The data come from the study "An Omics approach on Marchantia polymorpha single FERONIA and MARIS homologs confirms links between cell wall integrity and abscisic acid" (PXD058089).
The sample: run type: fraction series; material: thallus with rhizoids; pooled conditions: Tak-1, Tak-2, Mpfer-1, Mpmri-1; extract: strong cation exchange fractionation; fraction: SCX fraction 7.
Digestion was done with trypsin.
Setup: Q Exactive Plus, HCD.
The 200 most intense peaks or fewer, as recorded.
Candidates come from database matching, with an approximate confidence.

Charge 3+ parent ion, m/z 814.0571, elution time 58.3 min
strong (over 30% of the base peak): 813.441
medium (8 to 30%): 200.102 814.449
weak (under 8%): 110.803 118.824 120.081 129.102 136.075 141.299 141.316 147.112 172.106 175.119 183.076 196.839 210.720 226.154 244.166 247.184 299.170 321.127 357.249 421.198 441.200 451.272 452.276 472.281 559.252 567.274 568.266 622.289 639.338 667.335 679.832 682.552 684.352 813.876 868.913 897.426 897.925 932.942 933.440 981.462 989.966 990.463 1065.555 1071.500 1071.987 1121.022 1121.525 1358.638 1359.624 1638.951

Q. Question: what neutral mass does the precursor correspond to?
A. Take the m/z, subtract 1.00728, multiply what remains by 3, and you get 2439.149 Da.

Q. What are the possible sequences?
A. AQVYNAGGPSHPQNAYTPDDLPK 0.99

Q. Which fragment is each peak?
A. y1 +K at 147.112; y2 +P at 244.166; y3 +L at 357.249; y4 +D at 472.281; y6 +PD at 684.352; y10++ at 567.274; y12 +PQ at 1358.638; y12++ at 679.832; y16++ at 868.913; y17++ +G at 897.426; y18++ +A at 932.942; y19++ +N at 989.966; y20++ +Y at 1071.500; y21++ +V at 1121.022; b2 +AQ at 200.102; b3 +V at 299.170; y1-H2O at 129.102; y2-H2O at 226.154; y6-NH3 at 667.335; y11-H2O++ at 622.289; y19-NH3++ at 981.462; b2-NH3 at 183.076; b5-NH3 at 559.252; a2 at 172.106; internal-PDDL at 441.200; immonium Y at 136.075; y17++ isotope at 897.925; y18++ isotope at 933.440; y19++ isotope at 990.463; y21++ isotope at 1121.525